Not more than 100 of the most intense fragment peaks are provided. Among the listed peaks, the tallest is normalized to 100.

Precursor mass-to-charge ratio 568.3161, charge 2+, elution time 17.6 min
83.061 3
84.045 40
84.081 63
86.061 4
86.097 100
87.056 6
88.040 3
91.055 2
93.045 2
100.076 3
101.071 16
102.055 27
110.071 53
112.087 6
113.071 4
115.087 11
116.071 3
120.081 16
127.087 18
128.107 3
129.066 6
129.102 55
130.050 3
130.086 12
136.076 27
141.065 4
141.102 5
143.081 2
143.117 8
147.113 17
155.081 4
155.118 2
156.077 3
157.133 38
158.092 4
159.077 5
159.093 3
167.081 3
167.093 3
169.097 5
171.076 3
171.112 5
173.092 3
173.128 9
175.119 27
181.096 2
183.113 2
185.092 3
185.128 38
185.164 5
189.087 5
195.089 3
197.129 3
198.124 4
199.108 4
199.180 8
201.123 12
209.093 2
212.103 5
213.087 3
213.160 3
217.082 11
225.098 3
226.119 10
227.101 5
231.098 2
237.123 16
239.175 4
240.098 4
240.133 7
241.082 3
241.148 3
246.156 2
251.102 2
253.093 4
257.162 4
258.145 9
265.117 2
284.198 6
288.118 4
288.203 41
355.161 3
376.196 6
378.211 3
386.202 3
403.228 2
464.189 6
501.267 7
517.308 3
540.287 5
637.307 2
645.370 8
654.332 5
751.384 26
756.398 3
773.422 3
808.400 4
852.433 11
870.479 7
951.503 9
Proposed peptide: ALVTPNHDIR
Est. probability: 0.99
Formula: C49H82N16O15
Error: +2.7 ppm
Backbone bonds with an ion: 8 of 9
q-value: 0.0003
Precursor neutral mass: 1134.618 Da
Identified fragments: imm(L/I) 86.097; imm(H) 110.071; y2 288.203; a2 157.133; b2 185.128; y1 175.119; y6 751.384; y7 852.433; y8 951.503; internal PNHD 464.189; imm(R-NH3) 112.087; b3 284.198; imm(N) 87.056; y6++ 376.196; y4 540.287; y5 654.332; y1-NH3 158.092; imm(D) 88.040; y3-NH3 386.202; y5-NH3 637.307; y3 403.228

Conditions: Protein digestion was performed with trypsin. Fragmentation: HCD.